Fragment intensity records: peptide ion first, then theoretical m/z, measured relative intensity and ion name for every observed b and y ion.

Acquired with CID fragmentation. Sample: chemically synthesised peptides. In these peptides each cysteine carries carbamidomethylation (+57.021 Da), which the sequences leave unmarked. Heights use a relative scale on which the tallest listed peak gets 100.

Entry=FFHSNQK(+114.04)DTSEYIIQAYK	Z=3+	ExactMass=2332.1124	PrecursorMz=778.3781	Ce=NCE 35
|M/Z|RelativeIntensity|label|
|:-:|:-:|:-:|
|260.12|1|b4²⁺|
|295.14|6|b2|
|310.18|14|y2|
|311.68|2|y5²⁺|
|317.14|1|b5²⁺|
|368.22|5|y6²⁺|
|381.21|22|y3|
|432.20|26|b3|
|449.76|2|y7²⁺|
|502.24|27|b7²⁺|
|509.27|29|y4|
|514.28|5|y8²⁺|
|519.24|9|b4|
|557.79|5|y9²⁺|
|559.75|22|b8²⁺|
|608.32|5|y10²⁺|
|610.28|25|b9²⁺|
|622.36|86|y5|
|633.28|11|b5|
|653.79|30|b10²⁺|
|665.83|15|y11²⁺|
|718.32|73|b11²⁺|
|735.44|96|y6|
|761.34|95|b6|
|786.90|5|y12²⁺|
|799.85|35|b12²⁺|
|850.93|4|y13²⁺|
|856.39|63|b13²⁺|
|898.50|100|y7|
|907.95|10|y14²⁺|
|912.93|17|b14²⁺|
|951.47|36|y15²⁺|
|976.96|9|b15²⁺|
|1003.47|17|b7|
|1012.48|29|b16²⁺|
|1020.00|21|y16²⁺|
|1027.55|49|y8|
|1094.01|25|b17²⁺|
|1114.58|38|y9|
|1118.50|11|b8|
|1215.63|20|y10|
|1219.55|3|b9|
|1306.58|1|b10|
|1330.65|15|y11|
|1435.62|2|b11|

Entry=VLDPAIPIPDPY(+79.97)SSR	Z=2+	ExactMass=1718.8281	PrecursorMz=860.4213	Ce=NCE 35
|M/Z|RelativeIntensity|label|
|:-:|:-:|:-:|
|496.28|8|b5|
|556.24|2|y9²⁺|
|609.36|56|b6|
|612.79|2|y10²⁺|
|689.27|9|y5|
|696.83|20|y12²⁺|
|754.35|5|y13²⁺|
|804.29|2|y6|
|810.89|3|y14²⁺|
|819.50|13|b8|
|901.35|17|y7|
|1014.43|1|y8|
|1031.58|3|b10|
|1111.48|100|y9|
|1224.57|4|y10|

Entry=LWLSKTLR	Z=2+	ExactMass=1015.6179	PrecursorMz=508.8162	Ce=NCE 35
|M/Z|RelativeIntensity|label|
|:-:|:-:|:-:|
|175.12|2|y1|
|288.20|2|y2|
|300.17|47|b2|
|359.23|18|y6²⁺|
|389.25|13|y3|
|413.25|6|b3|
|452.27|39|y7²⁺|
|500.29|20|b4|
|517.35|10|y4|
|604.38|55|y5|
|628.38|1|b5|
|717.46|100|y6|
|729.43|1|b6|
|842.51|2|b7|
|903.54|3|y7|

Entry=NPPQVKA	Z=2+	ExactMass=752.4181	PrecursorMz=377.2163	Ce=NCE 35
|M/Z|RelativeIntensity|label|
|:-:|:-:|:-:|
|212.10|22|b2|
|218.15|15|y2|
|271.67|47|y5²⁺|
|309.16|2|b3|
|317.22|5|y3|
|320.19|100|y6²⁺|
|332.69|17|b6²⁺|
|437.21|2|b4|
|445.28|3|y4|
|536.28|14|b5|
|542.33|74|y5|
|639.38|5|y6|
|664.38|3|b6|